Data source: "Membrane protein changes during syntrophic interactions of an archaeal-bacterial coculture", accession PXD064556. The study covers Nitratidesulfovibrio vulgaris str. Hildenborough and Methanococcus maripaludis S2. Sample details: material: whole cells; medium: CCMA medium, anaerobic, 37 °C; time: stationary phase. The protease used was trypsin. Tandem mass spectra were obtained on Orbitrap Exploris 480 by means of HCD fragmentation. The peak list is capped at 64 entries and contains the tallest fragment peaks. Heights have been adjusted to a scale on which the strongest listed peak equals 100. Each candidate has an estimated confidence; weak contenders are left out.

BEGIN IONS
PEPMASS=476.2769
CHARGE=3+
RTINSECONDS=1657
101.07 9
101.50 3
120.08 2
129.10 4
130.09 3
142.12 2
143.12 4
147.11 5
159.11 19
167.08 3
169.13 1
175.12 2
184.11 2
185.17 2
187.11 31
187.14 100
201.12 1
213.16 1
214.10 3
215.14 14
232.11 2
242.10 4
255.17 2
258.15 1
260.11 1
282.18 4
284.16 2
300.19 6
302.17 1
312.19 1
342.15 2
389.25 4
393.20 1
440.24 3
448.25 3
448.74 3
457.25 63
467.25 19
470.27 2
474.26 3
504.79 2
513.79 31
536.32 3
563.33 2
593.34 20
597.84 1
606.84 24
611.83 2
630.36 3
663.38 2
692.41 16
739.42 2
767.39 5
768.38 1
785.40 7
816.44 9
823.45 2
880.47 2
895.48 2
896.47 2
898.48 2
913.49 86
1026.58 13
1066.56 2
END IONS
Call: TLSVLPWRPTEK
Confidence: confident
Molecular formula: C66H107N17O18
Monoisotopic mass: 1425.7980 Da
Precursor mass error: +7.6 ppm
Intensity explained: 78%
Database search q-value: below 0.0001
Source protein: Glutamine synthetase (glnA, O59648)
Position in protein: 81-92
Measured neutral mass: 1425.809 Da
Marked peaks:
187.14: a2
913.49: y7
457.25: y7++
187.11: int SV
513.79: y8++
606.84: y10++
159.11: int SV-CO
215.14: b2
1026.58: y8
816.44: y6
300.19: int LSV
767.39: int PWRPTE
147.11: y1
129.10: y1-H2O
282.18: int LSV-H2O
630.36: y5
448.74: y7-NH3++
448.25: y7-H2O++
474.26: y4
440.24: int PWR
130.09: y1-NH3
185.17: int VL-CO
470.27: prec-H2O+++
563.33: y9++
663.38: y11++
895.48: y7-H2O
896.47: y7-NH3
504.79: y8-H2O++
284.16: b3-H2O
258.15: y2-H2O
302.17: b3
597.84: y10-H2O++
201.12: int LS
213.16: int VL
Apparently also in the isolation window: QMVGFTLR, charge 2, m/z 476.26; its peaks: y1 175.12, b2 260.11, y3 389.25, y4 536.32, y5 593.34, y6 692.41, y7 823.45